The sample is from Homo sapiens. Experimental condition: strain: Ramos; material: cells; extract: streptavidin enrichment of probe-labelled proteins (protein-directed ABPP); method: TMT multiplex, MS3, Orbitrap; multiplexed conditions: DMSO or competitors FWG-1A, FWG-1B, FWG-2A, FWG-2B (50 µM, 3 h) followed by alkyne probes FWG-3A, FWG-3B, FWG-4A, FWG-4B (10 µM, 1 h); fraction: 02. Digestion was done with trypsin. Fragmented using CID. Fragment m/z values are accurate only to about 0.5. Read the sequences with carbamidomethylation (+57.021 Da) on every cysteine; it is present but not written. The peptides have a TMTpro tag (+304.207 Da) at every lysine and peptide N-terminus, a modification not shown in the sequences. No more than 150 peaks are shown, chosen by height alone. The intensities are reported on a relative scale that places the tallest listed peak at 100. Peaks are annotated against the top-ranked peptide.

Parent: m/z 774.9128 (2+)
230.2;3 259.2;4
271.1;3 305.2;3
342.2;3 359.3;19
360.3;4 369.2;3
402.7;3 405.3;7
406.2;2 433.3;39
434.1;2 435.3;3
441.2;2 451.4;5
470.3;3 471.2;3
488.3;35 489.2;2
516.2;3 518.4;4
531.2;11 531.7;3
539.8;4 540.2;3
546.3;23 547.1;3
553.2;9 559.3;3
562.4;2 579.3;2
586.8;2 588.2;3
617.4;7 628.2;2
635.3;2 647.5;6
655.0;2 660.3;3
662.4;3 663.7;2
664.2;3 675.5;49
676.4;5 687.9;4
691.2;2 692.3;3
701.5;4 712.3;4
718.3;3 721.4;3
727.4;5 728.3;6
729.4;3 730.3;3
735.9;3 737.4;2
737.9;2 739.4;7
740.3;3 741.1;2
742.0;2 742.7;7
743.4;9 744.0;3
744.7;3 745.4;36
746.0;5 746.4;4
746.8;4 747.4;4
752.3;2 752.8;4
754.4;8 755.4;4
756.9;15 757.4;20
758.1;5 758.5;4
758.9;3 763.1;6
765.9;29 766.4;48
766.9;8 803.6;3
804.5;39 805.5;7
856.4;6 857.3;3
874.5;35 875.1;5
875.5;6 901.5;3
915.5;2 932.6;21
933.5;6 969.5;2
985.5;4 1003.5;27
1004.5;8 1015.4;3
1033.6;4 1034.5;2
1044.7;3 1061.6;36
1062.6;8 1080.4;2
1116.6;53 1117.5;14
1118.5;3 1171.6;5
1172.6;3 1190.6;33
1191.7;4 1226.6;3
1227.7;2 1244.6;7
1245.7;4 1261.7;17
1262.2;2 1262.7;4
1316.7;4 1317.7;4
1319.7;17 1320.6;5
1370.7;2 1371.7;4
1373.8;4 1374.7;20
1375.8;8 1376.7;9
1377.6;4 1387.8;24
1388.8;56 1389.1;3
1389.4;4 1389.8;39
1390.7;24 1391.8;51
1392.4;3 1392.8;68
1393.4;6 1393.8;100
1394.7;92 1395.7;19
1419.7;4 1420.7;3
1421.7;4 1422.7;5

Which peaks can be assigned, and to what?
  342.2 y3-17
  359.3 y3
  360.3 y3 13C
  405.3 a1
  433.3 b1
  434.1 b1 13C
  470.3 y4-18
  488.3 y4
  489.2 y4 13C
  518.4 a2
  546.3 b2
  617.4 y5
  647.5 a3
  675.5 b3
  676.4 b3 13C
  727.4 y6-18
  745.4 y6
  766.4 p-18^2
  804.5 b4
  805.5 b4 13C
  856.4 y7-18
  857.3 y7-18 13C
  874.5 y7
  915.5 b5-17
  932.6 b5
  933.5 b5 13C
  985.5 y8-18
  1003.5 y8
  1004.5 y8 13C
  1061.6 b6
  1062.6 b6 13C
  1116.6 y9
  1117.5 y9 13C
  1190.6 b7
  1191.7 b7 13C
  1261.7 b8
  1374.7 b9
  1375.8 b9 13C

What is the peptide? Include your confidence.
QLEEQEEALR, 0.99

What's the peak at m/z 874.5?
Peak at m/z 874.5, assigned y7: the last 7 residues (EQEEALR), charge 1+.

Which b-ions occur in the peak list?
b1, b2, b3, b4, b5, b6, b7, b8 and b9.